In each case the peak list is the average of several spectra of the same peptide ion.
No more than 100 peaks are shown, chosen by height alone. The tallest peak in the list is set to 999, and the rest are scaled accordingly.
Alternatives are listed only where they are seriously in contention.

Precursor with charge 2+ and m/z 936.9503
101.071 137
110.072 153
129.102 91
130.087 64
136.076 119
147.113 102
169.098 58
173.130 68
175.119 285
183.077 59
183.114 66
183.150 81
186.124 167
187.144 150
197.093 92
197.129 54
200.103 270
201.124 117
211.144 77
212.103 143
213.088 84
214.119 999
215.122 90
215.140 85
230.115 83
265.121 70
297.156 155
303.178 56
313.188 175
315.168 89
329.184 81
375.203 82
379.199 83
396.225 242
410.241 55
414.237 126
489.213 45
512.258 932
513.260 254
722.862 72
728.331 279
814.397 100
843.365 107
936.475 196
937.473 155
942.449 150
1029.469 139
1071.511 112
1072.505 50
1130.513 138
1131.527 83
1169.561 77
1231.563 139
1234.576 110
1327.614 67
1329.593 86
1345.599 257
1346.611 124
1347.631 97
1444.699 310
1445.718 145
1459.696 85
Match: VNVTIN(deam)TTSVDTN(deam)HAER
Confidence: firm
Chemical formula: C76H125N23O32; Backbone bonds with an ion: 12 of 16
Matched peaks:
214.119 b2
512.258 y4
175.119 y1
728.331 y6
513.260 y4 isotope
396.225 b4-H2O
313.188 b3
186.124 a2
297.156 internal NVT-H2O
110.072 immonium H
942.449 y8
187.144 internal TI-CO
1231.563 y11
1029.469 y9
1130.513 y10
414.237 b4
201.124 internal VT
843.365 y7
197.093 b2-NH3
215.122 b2 isotope
315.168 internal NVT
1329.593 y12-NH3
215.140 internal TI
1459.696 y13
1131.527 y10 isotope
375.203 y3
173.130 internal VT-CO
183.114 internal VT-H2O
197.129 internal TI-H2O

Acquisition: The biological source of the sample is Escherichia coli. MS/MS fragmentation: HCD.